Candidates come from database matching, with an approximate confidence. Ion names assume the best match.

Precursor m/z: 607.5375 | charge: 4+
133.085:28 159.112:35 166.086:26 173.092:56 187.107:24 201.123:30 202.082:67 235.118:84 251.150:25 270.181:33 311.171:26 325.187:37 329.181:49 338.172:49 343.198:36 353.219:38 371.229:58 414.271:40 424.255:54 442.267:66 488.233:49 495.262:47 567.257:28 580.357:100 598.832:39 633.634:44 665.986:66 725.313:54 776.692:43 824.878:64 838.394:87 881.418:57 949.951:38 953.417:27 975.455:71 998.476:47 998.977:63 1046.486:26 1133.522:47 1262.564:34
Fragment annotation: a2 at 159.112, b2 at 187.107, internal-LS at 201.123, internal-SN at 202.082, internal-PH at 235.118, internal-HL at 251.150, y7 2+ at 488.233, y16 3+ at 633.634, y17 3+ at 665.986, y5 at 725.313, y20 3+ at 776.692, y14 2+ at 824.878, y6 at 838.394, y15 2+ at 881.418, y16 2+ at 949.951, y7 at 975.455, y17 2+ at 998.476, y17 2+ isotope at 998.977, y8 at 1046.486, y9 at 1133.522, y10 at 1262.564
Peptide candidates: {"VSNMPHLSADIESAHIEREEY": "secure"}
Modifications: none; Source protein: Ras/Rap GTPase-activating protein SynGAP (SYNGAP1, Q96PV0); Organism: Homo sapiens

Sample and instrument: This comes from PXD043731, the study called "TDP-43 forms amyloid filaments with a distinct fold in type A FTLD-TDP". The origin of the sample is Homo sapiens. The protease used was chymotrypsin. Acquisition: HCD on Orbitrap Eclipse.